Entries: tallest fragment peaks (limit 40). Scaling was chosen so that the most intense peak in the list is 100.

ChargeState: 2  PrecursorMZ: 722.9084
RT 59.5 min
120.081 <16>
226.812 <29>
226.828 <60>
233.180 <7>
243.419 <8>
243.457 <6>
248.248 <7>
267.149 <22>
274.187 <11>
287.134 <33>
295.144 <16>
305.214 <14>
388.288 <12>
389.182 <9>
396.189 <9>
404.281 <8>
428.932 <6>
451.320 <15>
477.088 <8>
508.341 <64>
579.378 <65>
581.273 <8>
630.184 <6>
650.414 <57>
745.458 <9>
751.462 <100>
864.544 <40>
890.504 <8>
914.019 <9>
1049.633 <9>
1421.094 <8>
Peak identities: 451.320 [y(1)+ +K[TMTpro]], 508.341 [y(2)+ +G], 579.378 [y(3)+ +A], 650.414 [y(4)+ +A], 751.462 [y(5)+ +T], 864.544 [y(6)+ +I], 1049.633 [y(8)+ +GQ], 295.144 [b(2)+ +FF], 396.189 [b(3)+ +T], 581.273 [b(5)+ +GQ], 267.149 [a(2)+], 287.134 [int. TGQ], 120.081 [immonium F], 305.214 [tag ion]
Peptide: FFTGQITAAGK[TMTpro]
Assignment confidence: almost certain, 99%
PTMs: a TMTpro tag on K11; Elemental formula: C61[13C]7H106N14[15N]2O18; Intensity explained: 69%; Backbone bonds with an ion: 8 of 10; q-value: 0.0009; Residues the ladder does not order: G4-Q5

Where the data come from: Enzyme used for proteolysis: trypsin. Acquisition instrument: Orbitrap Fusion Lumos.